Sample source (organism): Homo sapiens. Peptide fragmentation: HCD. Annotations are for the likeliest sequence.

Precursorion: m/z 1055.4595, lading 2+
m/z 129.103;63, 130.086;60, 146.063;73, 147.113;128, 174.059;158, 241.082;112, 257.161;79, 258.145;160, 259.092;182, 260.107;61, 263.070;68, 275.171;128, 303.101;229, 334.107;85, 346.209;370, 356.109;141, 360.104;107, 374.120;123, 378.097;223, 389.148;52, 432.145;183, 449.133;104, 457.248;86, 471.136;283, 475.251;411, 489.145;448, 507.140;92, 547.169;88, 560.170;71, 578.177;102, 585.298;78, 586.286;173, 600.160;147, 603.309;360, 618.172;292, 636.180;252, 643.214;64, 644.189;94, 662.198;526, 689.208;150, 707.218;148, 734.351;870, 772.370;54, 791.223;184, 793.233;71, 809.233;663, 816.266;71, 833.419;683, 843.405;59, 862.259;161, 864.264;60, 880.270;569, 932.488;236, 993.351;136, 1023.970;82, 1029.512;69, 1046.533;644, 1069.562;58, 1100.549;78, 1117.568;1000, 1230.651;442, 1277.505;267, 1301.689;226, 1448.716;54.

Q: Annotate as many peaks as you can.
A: y1 147.11 | y2 275.17 | y3 346.21 | y4 475.25 | y5 603.31 | y6 734.35 | y7 833.42 | y8 932.49 | y9 1046.53 | y10 1117.57 | y11 1230.65 | y12 1301.69 | y13 1448.72 | b1 174.06 | b2 303.10 | b3 432.15 | b4 547.17 | b5 662.20 | b6 809.23 | b7 880.27 | b8 993.35 | b11 1277.51 | y1-H2O 129.10 | y1-NH3 130.09 | y2-H2O 257.16 | y2-NH3 258.15 | y5-H2O 585.30 | y5-NH3 586.29 | y9-NH3 1029.51 | y10-NH3 1100.55 | b5-H2O 644.19 | b6-H2O 791.22 | b7-CH4SO 816.27 | b7-H2O 862.26 | a1 146.06 | EE-H2O internal 241.08 | EE internal 259.09 | MQ internal 260.11 | DM(ox) internal 263.07 | DM(ox)A internal 334.11 | EED-H2O internal 356.11 | EDD internal 360.10 | EED internal 374.12 | DDM(ox) internal 378.10 | MQE internal 389.15 | DDM(ox)A internal 449.13 | EEDD internal 489.15 | EDDM(ox) internal 507.14

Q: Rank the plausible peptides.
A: (ac)-MEEDDM(ox)ALANVVMQEAQK (confidence 0.99)

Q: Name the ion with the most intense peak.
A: Ion: y10. m/z: 1117.568. Corresponds to the last 10 residues (ANVVMQEAQK), charge 1+.

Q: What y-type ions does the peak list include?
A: y1, y2, y3, y4, y5, y6, y7, y8, y9, y10, y11, y12 and y13.

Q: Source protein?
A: Condensin-2 complex subunit D3 (NCAPD3, P42695), residues 1169 to 1186.

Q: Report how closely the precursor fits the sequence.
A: Error in ppm: -0.9 (calculated m/z 1055.4605).